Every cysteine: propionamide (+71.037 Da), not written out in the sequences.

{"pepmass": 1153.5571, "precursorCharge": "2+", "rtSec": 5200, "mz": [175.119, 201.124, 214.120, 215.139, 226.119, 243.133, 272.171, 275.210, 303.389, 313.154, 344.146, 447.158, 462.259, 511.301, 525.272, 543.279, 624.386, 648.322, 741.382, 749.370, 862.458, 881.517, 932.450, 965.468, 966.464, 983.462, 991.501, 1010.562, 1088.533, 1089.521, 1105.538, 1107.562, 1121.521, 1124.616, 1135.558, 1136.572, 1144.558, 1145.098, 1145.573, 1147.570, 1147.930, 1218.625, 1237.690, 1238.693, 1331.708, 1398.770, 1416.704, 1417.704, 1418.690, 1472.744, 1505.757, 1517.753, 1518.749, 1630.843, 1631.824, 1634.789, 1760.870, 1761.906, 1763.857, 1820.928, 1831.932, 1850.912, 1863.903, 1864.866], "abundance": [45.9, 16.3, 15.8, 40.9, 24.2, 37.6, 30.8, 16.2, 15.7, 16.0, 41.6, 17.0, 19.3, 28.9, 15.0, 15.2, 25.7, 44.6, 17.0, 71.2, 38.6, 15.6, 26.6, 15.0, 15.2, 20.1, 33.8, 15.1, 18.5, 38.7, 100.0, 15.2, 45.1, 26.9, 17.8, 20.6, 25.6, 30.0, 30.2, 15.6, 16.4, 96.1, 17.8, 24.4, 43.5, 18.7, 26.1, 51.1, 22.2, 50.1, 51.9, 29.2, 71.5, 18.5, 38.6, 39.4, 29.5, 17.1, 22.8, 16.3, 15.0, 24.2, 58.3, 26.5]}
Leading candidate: EIVNSEECIINEITGEESVK
Estimated confidence: 99%
Molecular formula: C96H160N24O39S
Error: +0.1 ppm
Share of listed intensity explained: 36%
Bond coverage: 12 of 19
Protein: Pre-mRNA-splicing factor SLU7 (SLU7, O95391)
Location: 462-481
Organism: Homo sapiens
Observed mass: 2305.100 Da
Order not shown by the fragments: E1-I2, V3-S5, G15-E16, E17-K20
Peak identities: 462.259 -> y4 | 648.322 -> y6 | 749.370 -> y7 | 862.458 -> y8 | 991.501 -> y9 | 1105.538 -> y10 | 1218.625 -> y11 | 1331.708 -> y12 | 1505.757 -> y13 | 1634.789 -> y14 | 1763.857 -> y15 | 243.133 -> b2 | 543.279 -> b5 | 525.272 -> b5-H2O | 215.139 -> a2 | 1144.558 -> precursor-H2O++

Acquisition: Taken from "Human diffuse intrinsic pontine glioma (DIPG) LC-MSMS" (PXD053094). Sample source (organism): Homo sapiens. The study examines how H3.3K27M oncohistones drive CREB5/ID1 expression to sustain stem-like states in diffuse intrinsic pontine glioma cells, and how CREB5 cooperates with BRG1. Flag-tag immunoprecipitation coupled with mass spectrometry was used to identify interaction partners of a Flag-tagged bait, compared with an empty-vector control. Recorded for this sample: material: anti-Flag immunoprecipitate from whole-cell lysate; extract: Flag affinity pull-down, SDS-PAGE gel bands. Protein cleavage by trypsin. How were the spectra acquired? On Q Exactive HF, using HCD.